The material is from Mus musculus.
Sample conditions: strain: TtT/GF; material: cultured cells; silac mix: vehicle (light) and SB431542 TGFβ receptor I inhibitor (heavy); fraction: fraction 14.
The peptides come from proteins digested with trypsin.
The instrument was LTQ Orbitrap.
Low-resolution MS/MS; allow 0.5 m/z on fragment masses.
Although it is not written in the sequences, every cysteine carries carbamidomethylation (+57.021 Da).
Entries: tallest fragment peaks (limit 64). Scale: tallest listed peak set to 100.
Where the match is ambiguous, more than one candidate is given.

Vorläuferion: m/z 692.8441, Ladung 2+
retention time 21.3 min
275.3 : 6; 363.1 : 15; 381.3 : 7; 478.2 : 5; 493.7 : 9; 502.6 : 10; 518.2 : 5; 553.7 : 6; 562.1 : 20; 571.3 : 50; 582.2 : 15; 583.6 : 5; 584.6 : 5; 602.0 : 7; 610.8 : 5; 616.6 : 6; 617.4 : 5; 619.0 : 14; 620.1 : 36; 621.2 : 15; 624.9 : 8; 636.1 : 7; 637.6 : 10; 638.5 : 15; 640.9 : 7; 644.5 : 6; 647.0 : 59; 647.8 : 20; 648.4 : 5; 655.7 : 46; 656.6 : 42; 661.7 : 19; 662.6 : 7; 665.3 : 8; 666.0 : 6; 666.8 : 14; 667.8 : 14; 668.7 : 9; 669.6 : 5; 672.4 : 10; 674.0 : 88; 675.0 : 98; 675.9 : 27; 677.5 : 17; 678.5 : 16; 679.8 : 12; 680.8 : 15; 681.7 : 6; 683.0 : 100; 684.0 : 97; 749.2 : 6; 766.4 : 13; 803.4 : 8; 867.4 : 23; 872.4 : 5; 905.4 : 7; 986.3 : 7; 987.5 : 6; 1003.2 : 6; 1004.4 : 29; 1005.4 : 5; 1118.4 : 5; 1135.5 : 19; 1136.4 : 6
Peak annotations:
- 363.1: y3-H2O or b3-H2O
- 478.2: y4-NH3
- 493.7: y9-H2O++ or b9-H2O++
- 502.6: y9++ or b9++
- 518.2: b4
- 571.3: y10++
- 582.2: y5
- 766.4: y7
- 803.4: b7
- 867.4: y8
- 872.4: b8-H2O
- 1004.4: y9 or b9
- 1118.4: b10-NH3
- 1135.5: b10
- 1136.4: b10 isotope
Candidate: NEHHTALSNMPK[+6.0201]
Confidence: near certain, 99%
Also possible: none close
Modified residues: a heavy SILAC label on K12 | Molecular formula: C51[13C]6H91N19O19S | Monoisotopic mass: 1383.6661 Da | Mass error: +5.5 ppm | Intensity explained: 18% | Protein: Leucyl-cystinyl aminopeptidase (Lnpep, Q8C129) | Residues: 322-333 | Organism: Mus musculus | Stretches of unproven order: N1-E2, A6-L7, S8-M10, P11-K12